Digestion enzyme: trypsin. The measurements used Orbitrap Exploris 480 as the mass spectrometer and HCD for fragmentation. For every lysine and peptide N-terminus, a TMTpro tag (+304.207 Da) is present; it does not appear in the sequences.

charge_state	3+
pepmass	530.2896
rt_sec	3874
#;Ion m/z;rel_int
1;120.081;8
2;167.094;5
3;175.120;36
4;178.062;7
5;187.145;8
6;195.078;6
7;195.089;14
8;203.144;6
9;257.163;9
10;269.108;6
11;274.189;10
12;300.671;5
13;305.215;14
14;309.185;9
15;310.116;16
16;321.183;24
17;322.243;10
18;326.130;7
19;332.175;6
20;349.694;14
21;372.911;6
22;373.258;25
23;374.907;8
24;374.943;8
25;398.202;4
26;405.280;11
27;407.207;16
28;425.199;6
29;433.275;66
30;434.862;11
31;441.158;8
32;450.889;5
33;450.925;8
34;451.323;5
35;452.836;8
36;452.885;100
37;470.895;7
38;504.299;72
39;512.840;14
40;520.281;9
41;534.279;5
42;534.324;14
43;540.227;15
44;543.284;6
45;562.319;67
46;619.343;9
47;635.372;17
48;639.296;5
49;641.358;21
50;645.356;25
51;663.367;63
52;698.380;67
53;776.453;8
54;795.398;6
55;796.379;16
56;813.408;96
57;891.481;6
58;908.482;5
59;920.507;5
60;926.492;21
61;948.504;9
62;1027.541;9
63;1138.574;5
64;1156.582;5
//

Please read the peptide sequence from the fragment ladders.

The neutral mass calculated from the precursor m/z 530.2896 and charge 3+ is 1587.847 Da.

y series, C-terminal end first, starting from the mass of water plus a proton (19.018):
y1 175.120: +156.102 = R
y2 274.189: +99.069 = V
y3 373.258: +99.069 = V
y4 504.299: +131.041 = M
y5 641.358: +137.059 = H
y6 698.380: +57.022 = G
y7 813.408: +115.028 = D
y8 926.492: +113.084 = L/I
y9 1027.541: +101.049 = T
y10 1156.582: +129.041 = E
Whole peptide (MH+) minus the last y ion: 432.27 = Q with the terminal +304.21

Reading the b ions from the N-terminus, with a proton (1.007) as the start:
b1 433.275: +432.268 = Q with the terminal +304.21
b2 562.319: +129.044 = E
b3 663.367: +101.048 = T
b4 776.453: +113.086 = L/I
b5 891.481: +115.028 = D
b6 948.504: +57.023 = G

Peptide match QETLDGHMVVR; calc. mass 1587.836 Da. The mass differences alone cannot distinguish L from I.

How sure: high, 99%
Fragment matches: 167.094 [internal GH-CO] | 175.120 [y1] | 195.089 [internal GH] | 257.163 [y2-NH3] | 269.108 [internal HM] | 274.189 [y2] | 305.215 [whole tag] | 310.116 [internal DGH] | 321.183 [y5^2] | 326.130 [internal GHM] | 349.694 [y6^2] | 373.258 [y3] | 398.202 [y7-H2O^2] | 405.280 [a1] | 407.207 [y7^2] | 425.199 [internal GHMV] | 433.275 [b1] | 441.158 [internal DGHM] | 504.299 [y4] | 534.279 [b7-H2O^2] | 534.324 [a2] | 543.284 [b7^2] | 562.319 [b2] | 635.372 [a3] | 641.358 [y5] | 645.356 [b3-H2O] | 663.367 [b3] | 698.380 [y6] | 776.453 [b4] | 795.398 [y7-H2O] | 796.379 [y7-NH3] | 813.408 [y7] | 891.481 [b5] | 908.482 [y8-H2O] | 920.507 [a6] | 926.492 [y8] | 948.504 [b6] | 1027.541 [y9] | 1138.574 [y10-H2O] | 1156.582 [y10]